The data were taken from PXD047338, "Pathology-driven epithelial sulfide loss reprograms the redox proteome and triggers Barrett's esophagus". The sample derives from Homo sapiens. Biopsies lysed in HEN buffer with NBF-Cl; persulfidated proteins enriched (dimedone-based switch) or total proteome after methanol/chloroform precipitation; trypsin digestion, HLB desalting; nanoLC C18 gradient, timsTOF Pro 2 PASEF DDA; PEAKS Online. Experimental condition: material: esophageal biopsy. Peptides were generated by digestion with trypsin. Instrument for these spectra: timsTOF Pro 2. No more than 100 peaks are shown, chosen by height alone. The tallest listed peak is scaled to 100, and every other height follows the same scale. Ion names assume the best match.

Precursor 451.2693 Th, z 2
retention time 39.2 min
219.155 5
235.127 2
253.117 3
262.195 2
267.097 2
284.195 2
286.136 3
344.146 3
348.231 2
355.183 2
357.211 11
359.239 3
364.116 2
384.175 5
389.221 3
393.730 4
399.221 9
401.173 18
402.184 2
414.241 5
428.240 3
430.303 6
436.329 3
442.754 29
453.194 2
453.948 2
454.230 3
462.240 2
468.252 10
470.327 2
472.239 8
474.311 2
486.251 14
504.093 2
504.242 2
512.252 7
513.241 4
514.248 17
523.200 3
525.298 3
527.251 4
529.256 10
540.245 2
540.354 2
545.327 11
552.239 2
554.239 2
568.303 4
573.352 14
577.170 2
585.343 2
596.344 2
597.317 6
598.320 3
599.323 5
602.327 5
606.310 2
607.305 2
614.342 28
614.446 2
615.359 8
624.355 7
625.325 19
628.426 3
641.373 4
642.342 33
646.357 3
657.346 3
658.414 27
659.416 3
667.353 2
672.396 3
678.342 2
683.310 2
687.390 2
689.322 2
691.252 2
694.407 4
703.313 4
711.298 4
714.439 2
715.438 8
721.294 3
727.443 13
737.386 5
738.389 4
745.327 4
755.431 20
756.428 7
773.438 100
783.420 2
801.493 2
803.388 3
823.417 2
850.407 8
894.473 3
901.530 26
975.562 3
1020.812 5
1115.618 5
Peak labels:
m/z 773.438: y7
m/z 642.342: b6
m/z 442.754: prec-NH3²⁺
m/z 658.414: y6
m/z 901.530: prec
m/z 755.431: b7
m/z 625.325: b6-NH3
m/z 545.327: y5
m/z 357.211: b3
m/z 529.256: b5
m/z 399.221: int(LDGL)
m/z 472.239: b4
m/z 756.428: b7 13C
m/z 430.303: y4
m/z 641.373: y6-NH3
m/z 344.146: int(DLD)
m/z 454.230: b4-H2O
m/z 659.416: y6 13C
m/z 284.195: int(GLI)
Leading candidate: KDLDGLIK (near certain)
Modified residues: none
Calculated mass: 900.5280 Da
Precursor mass error: -4.4 ppm
Explained intensity: 48%
Bond coverage: 7 of 7
Taxon: Homo sapiens